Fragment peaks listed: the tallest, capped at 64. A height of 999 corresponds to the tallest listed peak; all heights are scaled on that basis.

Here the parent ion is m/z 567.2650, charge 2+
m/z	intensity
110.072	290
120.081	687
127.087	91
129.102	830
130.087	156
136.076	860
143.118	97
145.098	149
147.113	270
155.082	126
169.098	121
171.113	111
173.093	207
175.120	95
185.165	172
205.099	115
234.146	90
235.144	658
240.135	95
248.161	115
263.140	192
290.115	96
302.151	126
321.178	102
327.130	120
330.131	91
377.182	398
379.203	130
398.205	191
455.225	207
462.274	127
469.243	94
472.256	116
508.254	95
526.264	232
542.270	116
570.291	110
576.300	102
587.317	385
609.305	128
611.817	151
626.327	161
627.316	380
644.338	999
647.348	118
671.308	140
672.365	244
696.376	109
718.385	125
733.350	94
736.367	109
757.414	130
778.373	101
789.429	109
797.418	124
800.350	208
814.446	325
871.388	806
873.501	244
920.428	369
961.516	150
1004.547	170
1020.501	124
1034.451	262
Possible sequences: {"VYAEEYMTK": 0.99}
Mods: none
Formula: C51H76N10O17S
Mass error: +3.9 ppm
Intensity explained: 34%
Protein match: CBS domain-containing protein (MMP0287, Q6M0I3)
Species: Methanococcus maripaludis
Precursor neutral mass: 1132.515 Da
What each peak is:
110.072	290	?
120.081	687	?
127.087	91	?
129.102	830	y1-H2O
130.087	156	y1-NH3
136.076	860	imm. Y
143.118	97	?
145.098	149	?
147.113	270	y1
155.082	126	?
169.098	121	?
171.113	111	?
173.093	207	?
175.120	95	?
185.165	172	?
205.099	115	?
234.146	90	?
235.144	658	a2
240.135	95	?
248.161	115	y2
263.140	192	b2
290.115	96	?
302.151	126	?
321.178	102	?
327.130	120	?
330.131	91	internal AEE
377.182	398	?
379.203	130	y3
398.205	191	?
455.225	207	?
462.274	127	?
469.243	94	?
472.256	116	?
508.254	95	?
526.264	232	?
542.270	116	y4
570.291	110	?
576.300	102	?
587.317	385	?
609.305	128	?
611.817	151	?
626.327	161	?
627.316	380	?
644.338	999	?
647.348	118	?
671.308	140	y5
672.365	244	?
696.376	109	?
718.385	125	?
733.350	94	?
736.367	109	?
757.414	130	?
778.373	101	?
789.429	109	?
797.418	124	?
800.350	208	y6
814.446	325	?
871.388	806	y7
873.501	244	?
920.428	369	?
961.516	150	?
1004.547	170	?
1020.501	124	?
1034.451	262	y8

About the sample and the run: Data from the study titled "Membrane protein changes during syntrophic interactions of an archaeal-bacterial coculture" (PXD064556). The study covers Nitratidesulfovibrio vulgaris str. Hildenborough and Methanococcus maripaludis S2. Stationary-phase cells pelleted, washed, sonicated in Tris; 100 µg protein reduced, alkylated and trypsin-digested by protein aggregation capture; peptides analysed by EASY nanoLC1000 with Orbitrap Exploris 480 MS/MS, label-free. Sample details: treatment: monoculture; material: whole cells; medium: CCMA medium, anaerobic, 37 °C; time: stationary phase. Protease for the digest: trypsin. Mass spectrometer Orbitrap Exploris 480, fragmentation HCD.